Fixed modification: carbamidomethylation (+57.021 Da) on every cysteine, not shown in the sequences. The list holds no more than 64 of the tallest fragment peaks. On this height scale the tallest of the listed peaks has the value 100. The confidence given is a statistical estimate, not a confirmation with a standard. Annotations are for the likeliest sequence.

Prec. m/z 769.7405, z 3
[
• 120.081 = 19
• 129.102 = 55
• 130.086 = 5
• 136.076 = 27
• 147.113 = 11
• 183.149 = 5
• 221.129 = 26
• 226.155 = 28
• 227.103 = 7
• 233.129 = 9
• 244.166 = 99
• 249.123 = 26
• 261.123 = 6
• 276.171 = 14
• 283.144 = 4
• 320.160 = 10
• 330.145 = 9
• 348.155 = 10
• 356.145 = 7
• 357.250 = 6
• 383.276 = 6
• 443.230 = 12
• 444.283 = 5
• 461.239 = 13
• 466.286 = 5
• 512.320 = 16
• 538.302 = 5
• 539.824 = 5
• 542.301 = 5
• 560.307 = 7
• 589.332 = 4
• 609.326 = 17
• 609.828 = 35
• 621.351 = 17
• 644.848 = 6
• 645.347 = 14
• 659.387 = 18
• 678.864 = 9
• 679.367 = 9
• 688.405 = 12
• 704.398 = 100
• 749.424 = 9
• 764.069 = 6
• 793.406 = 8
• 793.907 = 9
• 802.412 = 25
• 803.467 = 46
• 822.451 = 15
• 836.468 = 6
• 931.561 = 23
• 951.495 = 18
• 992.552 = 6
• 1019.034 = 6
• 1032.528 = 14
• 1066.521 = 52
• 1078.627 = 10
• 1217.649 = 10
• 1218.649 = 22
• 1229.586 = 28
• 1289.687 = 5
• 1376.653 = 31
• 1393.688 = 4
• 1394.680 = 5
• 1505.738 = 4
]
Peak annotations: 704.398 y6+ | 244.166 y2+ | 129.102 y1-H2O+ | 1066.521 b8+ | 803.467 y7+ | 1376.653 b10+ | 1229.586 b9+ | 226.155 y2-H2O+ | 136.076 immonium Y | 802.412 b12++ | 931.561 y8+ | 120.081 immonium F | 659.387 b5+ | 951.495 b7+ | 621.351 y10++ | 512.320 b4+ | 822.451 b6+ | 1032.528 b16++ | 276.171 int(FK) | 461.239 int(PYSL) | 147.113 y1+ | 1078.627 y9+ | 348.155 int(PYS) | 679.367 y11++ isotope | 330.145 int(PYS-H2O) | 678.864 y11++ | 233.129 int(PY-CO) | 793.907 b12-H2O++ isotope | 793.406 b12-H2O++ | 764.069 precursor-NH3+++ | 357.250 y3+ | 383.276 b3+ | 261.123 int(PY) | 466.286 y8++ | 538.302 int(YFKV) | 130.086 y1-NH3+ | 539.824 y9++ | 444.283 y4+ | 589.332 y5-H2O+
Top hit: RLIEFYEDYFKVPYSLPK 99%
PTMs: none; Formula: C113H163N23O29; Monoisotopic mass: 2306.1987 Da; Precursor error: +0.4 ppm; Matched intensity: 75%; Bonds covered: 14 of 17; Protein: Thyrotropin-releasing hormone-degrading ectoenzyme (TRHDE, Q9UKU6); Position in protein: 420-437; Order not fixed by the main ion series: R1-I3, P13-Y14

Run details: The sample is from Homo sapiens. Proteins were digested with trypsin. The technique used to fragment the peptides was HCD.